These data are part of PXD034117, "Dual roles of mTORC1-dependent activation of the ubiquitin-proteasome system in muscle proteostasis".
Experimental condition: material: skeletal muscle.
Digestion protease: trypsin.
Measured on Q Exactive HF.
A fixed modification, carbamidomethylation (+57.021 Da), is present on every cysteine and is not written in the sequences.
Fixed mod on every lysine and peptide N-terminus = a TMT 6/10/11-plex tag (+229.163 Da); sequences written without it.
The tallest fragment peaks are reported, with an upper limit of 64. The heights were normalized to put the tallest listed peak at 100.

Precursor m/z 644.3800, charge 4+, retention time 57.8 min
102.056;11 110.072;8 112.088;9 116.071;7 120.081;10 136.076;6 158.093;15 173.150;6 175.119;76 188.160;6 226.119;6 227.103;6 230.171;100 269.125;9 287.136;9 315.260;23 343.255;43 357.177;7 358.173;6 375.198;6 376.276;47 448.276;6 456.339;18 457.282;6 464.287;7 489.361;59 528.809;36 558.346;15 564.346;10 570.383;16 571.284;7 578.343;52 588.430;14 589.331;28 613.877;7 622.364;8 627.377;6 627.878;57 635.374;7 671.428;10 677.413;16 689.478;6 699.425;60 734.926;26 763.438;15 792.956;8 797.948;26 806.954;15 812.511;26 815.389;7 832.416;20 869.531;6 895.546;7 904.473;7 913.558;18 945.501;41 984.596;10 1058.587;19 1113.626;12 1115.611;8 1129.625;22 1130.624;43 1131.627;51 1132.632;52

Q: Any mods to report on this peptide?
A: No modifications to list.

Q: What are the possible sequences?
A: GGKPEEVVVDGSVSSTVLK (99%)

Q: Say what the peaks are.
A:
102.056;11 [imm(E)] 110.072;8 [?] 112.088;9 [?] 116.071;7 [?] 120.081;10 [?] 136.076;6 [?] 158.093;15 [?] 173.150;6 [?] 175.119;76 [?] 188.160;6 [?] 226.119;6 [?] 227.103;6 [?] 230.171;100 [whole tag] 269.125;9 [?] 287.136;9 [?] 315.260;23 [?] 343.255;43 [?] 357.177;7 [?] 358.173;6 [?] 375.198;6 [?] 376.276;47 [y1] 448.276;6 [?] 456.339;18 [?] 457.282;6 [?] 464.287;7 [b5++] 489.361;59 [y2] 528.809;36 [b6++] 558.346;15 [?] 564.346;10 [?] 570.383;16 [?] 571.284;7 [?] 578.343;52 [b7++] 588.430;14 [y3] 589.331;28 [?] 613.877;7 [?] 622.364;8 [?] 627.377;6 [?] 627.878;57 [b8++] 635.374;7 [?] 671.428;10 [?] 677.413;16 [b9++] 689.478;6 [y4] 699.425;60 [?] 734.926;26 [b10++] 763.438;15 [b11++] 792.956;8 [?] 797.948;26 [b12-H2O++] 806.954;15 [b12++] 812.511;26 [?] 815.389;7 [?] 832.416;20 [?] 869.531;6 [?] 895.546;7 [?] 904.473;7 [?] 913.558;18 [?] 945.501;41 [?] 984.596;10 [?] 1058.587;19 [?] 1113.626;12 [?] 1115.611;8 [?] 1129.625;22 [?] 1130.624;43 [?] 1131.627;51 [?] 1132.632;52 [?]
Probable co-eluting peptide: LINELTAQR (2+), giving 175.119: y1, 456.339: b2, 570.383: b3, 699.425: b4, 812.511: b5, 913.558: b6, 984.596: b7